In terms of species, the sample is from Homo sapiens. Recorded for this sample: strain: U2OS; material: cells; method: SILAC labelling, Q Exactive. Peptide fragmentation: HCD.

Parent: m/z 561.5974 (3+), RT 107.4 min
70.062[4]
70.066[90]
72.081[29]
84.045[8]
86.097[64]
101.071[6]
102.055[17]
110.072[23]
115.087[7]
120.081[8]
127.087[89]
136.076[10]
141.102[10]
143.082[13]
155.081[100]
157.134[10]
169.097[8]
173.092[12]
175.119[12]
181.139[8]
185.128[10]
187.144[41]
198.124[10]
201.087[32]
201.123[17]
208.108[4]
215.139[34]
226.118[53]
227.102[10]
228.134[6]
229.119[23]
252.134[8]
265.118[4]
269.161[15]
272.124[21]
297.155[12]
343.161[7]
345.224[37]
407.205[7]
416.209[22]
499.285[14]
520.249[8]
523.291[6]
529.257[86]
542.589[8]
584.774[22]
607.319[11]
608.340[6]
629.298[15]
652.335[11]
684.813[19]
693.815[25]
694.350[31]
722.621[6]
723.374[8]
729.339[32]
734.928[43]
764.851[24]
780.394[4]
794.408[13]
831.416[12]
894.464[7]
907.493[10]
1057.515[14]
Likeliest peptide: GPAAEAEPEHSFDGLR (near certain, 99%)
Calculated monoisotopic mass: 1681.7696 Da; Precursor mass error: +0.4 ppm; Protein: Plectin (PLEC, Q15149); Location: 2772-2787; Neutral mass: 1681.770 Da; Order taken from the database: A6-E7, P8-E9, F12-D13, G14-L15
Ion assignments:
| m/z | ion |
|---|---|
| 70.066 | P immonium |
| 84.045 | E-H2O immonium |
| 86.097 | L/I immonium |
| 102.055 | E immonium |
| 110.072 | H immonium |
| 115.087 | internal-AA-CO |
| 120.081 | F immonium |
| 127.087 | a2 |
| 141.102 | internal-PA-CO |
| 143.082 | internal-AA |
| 155.081 | b2 |
| 169.097 | internal-PA |
| 173.092 | internal-AE-CO |
| 175.119 | y1 |
| 198.124 | a3 |
| 201.087 | internal-AE |
| 208.108 | b3-H2O |
| 226.118 | b3 |
| 227.102 | internal-EP |
| 269.161 | a4 |
| 272.124 | internal-AAE |
| 297.155 | b4 |
| 343.161 | internal-AAEA |
| 345.224 | y3 |
| 407.205 | y7-H2O(2+) |
| 416.209 | y7(2+) |
| 520.249 | y9-H2O(2+) |
| 529.257 | y9(2+) |
| 542.589 | y15(3+) |
| 584.774 | y10-H2O(2+) |
| 607.319 | y5 |
| 629.298 | y11(2+) |
| 684.813 | y12-H2O(2+) |
| 693.815 | y12(2+) |
| 694.350 | y6 |
| 729.339 | y13(2+) |
| 764.851 | y14(2+) |
| 831.416 | y7 |
| 1057.515 | y9 |